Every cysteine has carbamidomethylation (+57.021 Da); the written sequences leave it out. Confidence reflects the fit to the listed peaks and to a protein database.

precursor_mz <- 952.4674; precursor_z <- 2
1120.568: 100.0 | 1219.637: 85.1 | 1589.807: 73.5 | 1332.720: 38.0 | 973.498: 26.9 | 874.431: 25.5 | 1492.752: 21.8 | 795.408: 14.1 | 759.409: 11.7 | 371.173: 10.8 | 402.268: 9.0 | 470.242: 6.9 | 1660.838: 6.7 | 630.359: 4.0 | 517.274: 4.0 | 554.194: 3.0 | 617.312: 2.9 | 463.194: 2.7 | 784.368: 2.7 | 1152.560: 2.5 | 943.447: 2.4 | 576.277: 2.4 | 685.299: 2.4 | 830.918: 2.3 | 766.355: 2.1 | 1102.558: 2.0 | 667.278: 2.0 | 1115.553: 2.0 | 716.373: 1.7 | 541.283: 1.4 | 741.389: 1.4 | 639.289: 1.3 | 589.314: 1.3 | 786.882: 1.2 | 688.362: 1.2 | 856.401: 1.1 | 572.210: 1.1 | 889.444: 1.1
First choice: ENAPCIVFVDEIDAVGR
Match probability: 99%
Elemental formula: C82H130N22O28S | Matched intensity: 92% | Precursor neutral mass: 1902.920 Da | Residues whose order the peaks leave open: E1-N2, D13-R17
Labelled peaks:
371.173,internal PCI
470.242,internal PCIV
517.274,y5
572.210,b5
617.312,internal PCIVF
630.359,y6
685.299,b6
741.389,y7-H2O
759.409,y7
766.355,b7-H2O
784.368,b7
795.408,y14^2+
830.918,y15^2+
874.431,y8
973.498,y9
1102.558,y10-H2O
1120.568,y10
1219.637,y11
1332.720,y12
1492.752,y13
1589.807,y14
1660.838,y15

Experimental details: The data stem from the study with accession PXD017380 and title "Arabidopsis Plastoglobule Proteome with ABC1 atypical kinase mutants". The specimen is from Arabidopsis thaliana. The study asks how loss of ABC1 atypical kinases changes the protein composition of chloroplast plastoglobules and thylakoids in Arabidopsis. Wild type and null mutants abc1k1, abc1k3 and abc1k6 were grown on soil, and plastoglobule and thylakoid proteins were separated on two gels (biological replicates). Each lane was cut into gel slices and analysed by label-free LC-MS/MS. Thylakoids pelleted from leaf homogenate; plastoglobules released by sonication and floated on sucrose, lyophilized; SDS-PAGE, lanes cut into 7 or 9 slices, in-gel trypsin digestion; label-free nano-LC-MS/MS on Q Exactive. Peptides were generated by digestion with trypsin. These spectra were measured on Q Exactive.